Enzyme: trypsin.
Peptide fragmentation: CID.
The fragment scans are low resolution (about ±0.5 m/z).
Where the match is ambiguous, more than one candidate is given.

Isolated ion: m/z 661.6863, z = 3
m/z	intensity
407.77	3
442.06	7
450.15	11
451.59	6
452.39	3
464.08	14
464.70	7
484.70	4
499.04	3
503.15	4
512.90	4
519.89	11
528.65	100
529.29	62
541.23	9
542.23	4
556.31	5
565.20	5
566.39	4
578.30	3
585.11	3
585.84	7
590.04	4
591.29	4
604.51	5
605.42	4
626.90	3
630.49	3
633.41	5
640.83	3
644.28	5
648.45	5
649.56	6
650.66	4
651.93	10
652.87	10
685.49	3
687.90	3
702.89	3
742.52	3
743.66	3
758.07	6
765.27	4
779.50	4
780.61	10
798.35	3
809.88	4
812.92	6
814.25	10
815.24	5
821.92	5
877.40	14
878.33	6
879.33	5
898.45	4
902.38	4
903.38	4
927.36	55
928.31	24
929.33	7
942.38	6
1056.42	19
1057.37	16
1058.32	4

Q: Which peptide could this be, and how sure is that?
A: {"LDHTLYALPGPTIEDLSK": "99%"}

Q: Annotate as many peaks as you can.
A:
464.08: b8 2+
519.89: y10-H2O 2+
528.65: y10 2+
541.23: b10 2+
814.25: b7
815.24: b7 M+1
902.38: y8
927.36: b8
928.31: b8 M+1
1056.42: y10
1057.37: y10 M+1

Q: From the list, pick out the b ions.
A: b7, b8 and b10.

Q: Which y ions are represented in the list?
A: y8 and y10.